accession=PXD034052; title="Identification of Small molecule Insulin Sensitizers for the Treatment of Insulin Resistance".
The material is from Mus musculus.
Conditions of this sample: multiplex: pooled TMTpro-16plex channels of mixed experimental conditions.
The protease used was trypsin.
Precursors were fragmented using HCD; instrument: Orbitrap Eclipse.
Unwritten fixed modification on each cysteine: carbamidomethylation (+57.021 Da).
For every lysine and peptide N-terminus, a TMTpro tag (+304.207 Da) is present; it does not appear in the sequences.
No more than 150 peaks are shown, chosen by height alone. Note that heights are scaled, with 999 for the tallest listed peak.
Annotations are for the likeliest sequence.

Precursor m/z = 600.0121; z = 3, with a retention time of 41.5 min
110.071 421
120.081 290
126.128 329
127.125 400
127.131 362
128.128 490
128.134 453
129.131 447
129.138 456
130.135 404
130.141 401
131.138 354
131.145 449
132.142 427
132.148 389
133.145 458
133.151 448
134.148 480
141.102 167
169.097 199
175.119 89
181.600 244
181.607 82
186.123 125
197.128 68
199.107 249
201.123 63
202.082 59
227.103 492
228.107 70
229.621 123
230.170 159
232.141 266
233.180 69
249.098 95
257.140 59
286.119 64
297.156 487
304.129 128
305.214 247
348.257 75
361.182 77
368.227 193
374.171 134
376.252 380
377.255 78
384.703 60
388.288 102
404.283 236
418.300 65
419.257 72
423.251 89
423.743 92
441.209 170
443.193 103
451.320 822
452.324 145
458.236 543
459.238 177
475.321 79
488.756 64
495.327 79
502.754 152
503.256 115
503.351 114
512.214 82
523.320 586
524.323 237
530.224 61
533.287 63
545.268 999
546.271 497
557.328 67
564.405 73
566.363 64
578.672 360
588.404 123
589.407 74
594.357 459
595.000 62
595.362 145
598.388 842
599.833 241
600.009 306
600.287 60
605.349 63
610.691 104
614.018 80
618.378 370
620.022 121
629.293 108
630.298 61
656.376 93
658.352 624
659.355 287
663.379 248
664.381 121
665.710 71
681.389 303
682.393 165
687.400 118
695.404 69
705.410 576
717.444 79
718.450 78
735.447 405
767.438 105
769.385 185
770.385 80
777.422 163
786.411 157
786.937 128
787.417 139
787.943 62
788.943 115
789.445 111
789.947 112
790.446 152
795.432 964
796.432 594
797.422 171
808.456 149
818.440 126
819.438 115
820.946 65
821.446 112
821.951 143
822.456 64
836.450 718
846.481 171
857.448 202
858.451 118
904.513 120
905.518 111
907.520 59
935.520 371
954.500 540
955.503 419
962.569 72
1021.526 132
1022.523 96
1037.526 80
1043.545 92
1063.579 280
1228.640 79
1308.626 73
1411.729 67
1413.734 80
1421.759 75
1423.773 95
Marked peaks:
m/z 110.071: Imm-H
m/z 120.081: Imm-F
m/z 126.128: tag reporter
m/z 127.125: tag reporter
m/z 127.131: tag reporter
m/z 128.128: tag reporter
m/z 128.134: tag reporter
m/z 129.131: tag reporter
m/z 129.138: tag reporter
m/z 130.135: tag reporter
m/z 130.141: tag reporter
m/z 131.138: tag reporter
m/z 131.145: tag reporter
m/z 132.142: tag reporter
m/z 132.148: tag reporter
m/z 133.145: tag reporter
m/z 133.151: tag reporter
m/z 134.148: tag reporter
m/z 305.214: tag ion
m/z 368.227: y_3++
m/z 404.283: b_1
m/z 423.743: y_4-NH3++
m/z 451.320: y_1
m/z 452.324: y_1 M+1
m/z 503.351: b_2
m/z 598.388: y_2
m/z 600.009: precursor+++
m/z 618.378: b_3
m/z 687.400: b_4-H2O
m/z 705.410: b_4
m/z 735.447: y_3
m/z 808.456: a_5
m/z 818.440: b_5-H2O
m/z 819.438: b_5-H2O M+1
m/z 836.450: b_5
m/z 846.481: y_4-NH3
m/z 907.520: a_6
m/z 935.520: b_6
m/z 962.569: y_5
m/z 1063.579: b_7
Candidate: VVDSMVQHFK [almost certain]
Modifications: only the fixed ones
Molecular formula: C69[13C]14H134N16[15N]4O21S
Theoretical neutral mass: 1797.0104 Da
Matched intensity: 43%
Bonds covered: 9 of 9
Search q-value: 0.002
Protein match: Protein argonaute-3 (Ago3, Q8CJF9)
Location: 66-75
Organism: Mus musculus
Termini: one end was not made by the enzyme
Residues the ladder does not order: none